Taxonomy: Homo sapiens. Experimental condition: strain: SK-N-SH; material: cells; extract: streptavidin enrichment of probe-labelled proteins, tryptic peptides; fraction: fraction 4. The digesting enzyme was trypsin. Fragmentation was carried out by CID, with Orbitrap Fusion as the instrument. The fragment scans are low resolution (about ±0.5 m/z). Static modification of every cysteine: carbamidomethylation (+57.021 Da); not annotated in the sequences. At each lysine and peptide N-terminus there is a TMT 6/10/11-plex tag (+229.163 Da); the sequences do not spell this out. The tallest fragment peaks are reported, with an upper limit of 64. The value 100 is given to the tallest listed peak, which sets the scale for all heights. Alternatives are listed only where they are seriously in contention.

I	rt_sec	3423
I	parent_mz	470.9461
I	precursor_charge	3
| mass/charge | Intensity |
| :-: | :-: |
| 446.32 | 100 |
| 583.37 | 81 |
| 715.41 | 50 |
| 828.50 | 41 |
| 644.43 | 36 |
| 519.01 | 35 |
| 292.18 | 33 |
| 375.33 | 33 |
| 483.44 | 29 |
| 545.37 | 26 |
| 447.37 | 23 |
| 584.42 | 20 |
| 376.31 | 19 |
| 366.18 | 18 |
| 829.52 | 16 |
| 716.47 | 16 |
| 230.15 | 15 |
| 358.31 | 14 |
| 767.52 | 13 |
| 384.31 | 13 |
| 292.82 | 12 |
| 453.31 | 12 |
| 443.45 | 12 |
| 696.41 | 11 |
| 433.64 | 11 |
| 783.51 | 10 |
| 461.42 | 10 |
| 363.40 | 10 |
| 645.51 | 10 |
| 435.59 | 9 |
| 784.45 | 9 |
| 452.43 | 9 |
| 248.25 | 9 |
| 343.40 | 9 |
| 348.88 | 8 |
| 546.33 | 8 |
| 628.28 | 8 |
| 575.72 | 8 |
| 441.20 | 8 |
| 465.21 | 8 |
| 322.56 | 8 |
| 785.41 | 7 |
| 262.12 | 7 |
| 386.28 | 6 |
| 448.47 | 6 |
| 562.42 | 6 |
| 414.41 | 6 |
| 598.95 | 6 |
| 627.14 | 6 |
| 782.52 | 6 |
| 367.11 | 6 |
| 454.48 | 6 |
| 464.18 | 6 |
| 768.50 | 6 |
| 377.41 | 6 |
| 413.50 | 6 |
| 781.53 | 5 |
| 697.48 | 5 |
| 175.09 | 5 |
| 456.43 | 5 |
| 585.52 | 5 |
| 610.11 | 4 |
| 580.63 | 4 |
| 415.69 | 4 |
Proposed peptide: DTVVALHALSR [almost certain, 99%]
PTMs: only the fixed ones | Molecular formula: C59[13C]4H108N17[15N]O18 | Share of listed intensity explained: 65% | Backbone bonds with an ion: 7 of 10 | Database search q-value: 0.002 | Precursor neutral mass: 1409.816 Da | Termini: one end was not made by the enzyme | Stretches of unproven order: D1-V3, H7-A8
Fragment matches: 175.09 y1 +R | 262.12 y2 +S | 375.33 y3 +L | 583.37 y5 +HA | 292.18 y5^2 | 696.41 y6 +L | 348.88 y6^2 | 767.52 y7 +A | 384.31 y7^2 | 545.37 b3 +DTV | 644.43 b4 +V | 715.41 b5 +A | 828.50 b6 +L | 519.01 b8^2 +HA | 575.72 b9^2 +L | 358.31 b5^2 or y3-NH3 | 446.32 y4 or b2 | 483.44 y9^2 or b7^2 | 546.33 b3+i | 584.42 y5+i | 645.51 b4+i | 716.47 b5+i | 768.50 y7+i | 829.52 b6+i